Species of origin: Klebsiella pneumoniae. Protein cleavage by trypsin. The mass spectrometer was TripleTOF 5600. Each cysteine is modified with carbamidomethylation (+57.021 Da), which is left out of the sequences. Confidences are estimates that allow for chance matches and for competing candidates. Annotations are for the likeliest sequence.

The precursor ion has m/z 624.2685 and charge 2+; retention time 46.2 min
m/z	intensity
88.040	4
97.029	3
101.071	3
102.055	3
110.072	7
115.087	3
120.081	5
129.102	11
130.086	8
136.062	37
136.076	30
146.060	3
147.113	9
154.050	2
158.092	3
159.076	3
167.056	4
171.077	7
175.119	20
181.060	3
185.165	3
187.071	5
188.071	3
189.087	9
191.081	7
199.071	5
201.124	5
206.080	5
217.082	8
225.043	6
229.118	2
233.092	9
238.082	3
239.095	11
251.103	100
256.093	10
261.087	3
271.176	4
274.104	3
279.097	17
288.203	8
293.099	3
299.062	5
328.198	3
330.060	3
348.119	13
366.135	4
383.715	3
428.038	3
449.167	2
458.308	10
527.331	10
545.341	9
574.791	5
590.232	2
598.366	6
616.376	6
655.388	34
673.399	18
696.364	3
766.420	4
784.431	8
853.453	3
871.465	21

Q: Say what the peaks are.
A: a1 at 88.040; imm E at 102.055; imm Y at 136.076; y1-NH3 at 158.092; internal AS at 159.076; y1 at 175.119; internal EG at 187.071; a2 at 251.103; b2-H2O at 261.087; y2-NH3 at 271.176; b2 at 279.097; y2 at 288.203; y7-H2O 2+ at 328.198; b3-H3PO4 at 348.119; y4 at 458.308; y5-H2O at 527.331; y5 at 545.341; y6-H2O at 598.366; y6 at 616.376; y7-H2O at 655.388; y7 at 673.399; y8-H2O at 784.431; y9-H3PO4 at 871.465

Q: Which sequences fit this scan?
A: DYS[Phospho]EGASGLLR [0.98]

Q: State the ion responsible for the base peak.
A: The peak at m/z 251.103 is a2: the first 2 residues (DY), charge 1+, minus CO.

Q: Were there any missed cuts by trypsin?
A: No site was missed.

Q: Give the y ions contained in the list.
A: y1, y2, y4, y5, y6 and y7.

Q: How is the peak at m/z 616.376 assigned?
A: That peak, m/z 616.376, is y6: the last 6 residues (ASGLLR), charge 1+.